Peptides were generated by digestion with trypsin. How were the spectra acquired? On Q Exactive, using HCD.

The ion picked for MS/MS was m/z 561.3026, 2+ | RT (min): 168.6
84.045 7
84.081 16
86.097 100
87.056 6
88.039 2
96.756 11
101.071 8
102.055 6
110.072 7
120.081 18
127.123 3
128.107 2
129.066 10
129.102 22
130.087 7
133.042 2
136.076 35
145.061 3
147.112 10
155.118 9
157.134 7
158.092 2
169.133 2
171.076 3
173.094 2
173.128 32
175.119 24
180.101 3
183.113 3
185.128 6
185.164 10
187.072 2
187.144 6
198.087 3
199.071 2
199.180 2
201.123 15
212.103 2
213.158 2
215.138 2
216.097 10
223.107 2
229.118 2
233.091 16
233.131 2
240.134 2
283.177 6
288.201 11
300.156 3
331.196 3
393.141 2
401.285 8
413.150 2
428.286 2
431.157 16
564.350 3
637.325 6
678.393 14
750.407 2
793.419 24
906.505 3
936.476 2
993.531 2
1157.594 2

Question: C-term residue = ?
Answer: Arginine, i.e. R.

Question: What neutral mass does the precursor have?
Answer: It is 1120.591 Da, since (m/z − 1.00728) × 2 gives that value.

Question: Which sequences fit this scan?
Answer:
1) AGSLDNYILR [firm]

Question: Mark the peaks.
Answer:
86.10 → imm(L/I)
87.06 → imm(N)
88.04 → imm(D)
101.07 → a2
129.07 → b2
136.08 → imm(Y)
145.06 → internal GS
158.09 → y1-NH3
173.13 → internal SL-CO
175.12 → y1
183.11 → internal SL-H2O
198.09 → b3-H2O
201.12 → internal SL
216.10 → b3
229.12 → internal LD
288.20 → y2
393.14 → internal DNY
401.29 → y3
564.35 → y4
678.39 → y5
793.42 → y6
906.51 → y7
993.53 → y8

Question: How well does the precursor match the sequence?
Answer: With a calculated m/z of 561.3011, the error comes to +2.6 ppm.